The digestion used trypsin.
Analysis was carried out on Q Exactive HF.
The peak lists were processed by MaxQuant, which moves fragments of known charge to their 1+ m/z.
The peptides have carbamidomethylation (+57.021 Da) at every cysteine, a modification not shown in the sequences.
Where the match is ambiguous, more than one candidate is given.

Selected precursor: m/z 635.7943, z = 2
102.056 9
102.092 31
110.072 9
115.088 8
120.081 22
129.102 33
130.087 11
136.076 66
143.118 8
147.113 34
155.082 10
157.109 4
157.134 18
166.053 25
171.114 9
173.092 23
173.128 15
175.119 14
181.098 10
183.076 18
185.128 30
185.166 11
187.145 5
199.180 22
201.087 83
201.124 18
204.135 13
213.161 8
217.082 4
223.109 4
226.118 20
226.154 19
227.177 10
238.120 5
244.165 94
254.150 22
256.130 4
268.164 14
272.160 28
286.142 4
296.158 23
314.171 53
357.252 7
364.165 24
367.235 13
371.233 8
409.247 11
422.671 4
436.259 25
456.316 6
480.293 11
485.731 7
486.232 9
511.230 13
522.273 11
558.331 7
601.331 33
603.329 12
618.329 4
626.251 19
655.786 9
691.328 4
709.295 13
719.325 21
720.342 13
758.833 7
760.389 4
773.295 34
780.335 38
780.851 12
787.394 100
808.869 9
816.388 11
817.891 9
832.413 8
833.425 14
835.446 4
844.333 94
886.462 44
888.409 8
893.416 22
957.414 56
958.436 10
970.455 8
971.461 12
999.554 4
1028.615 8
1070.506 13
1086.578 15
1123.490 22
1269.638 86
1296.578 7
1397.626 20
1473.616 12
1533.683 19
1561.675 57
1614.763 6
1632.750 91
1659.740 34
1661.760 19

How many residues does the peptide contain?
It has 11 residues.

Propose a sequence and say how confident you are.
EALLAM(+15.99)DFCGK, probability 0.99

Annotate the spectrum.
mz,ion
102.056,a1
120.081,imm F
129.102,y1-18
130.087,y1-17
147.113,y1
173.092,a2
183.076,b2-18
201.087,b2
204.135,y2
296.158,b3-18
314.171,b3
364.165,y3
409.247,b4-18
422.671,y7(2+)
511.230,y4
709.295,y6-64
773.295,y6
780.335,y7-64
844.333,y7
893.416,y8-64
957.414,y8
1070.506,y9

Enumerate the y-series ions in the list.
y1, y2, y3, y4, y6, y7, y8 and y9.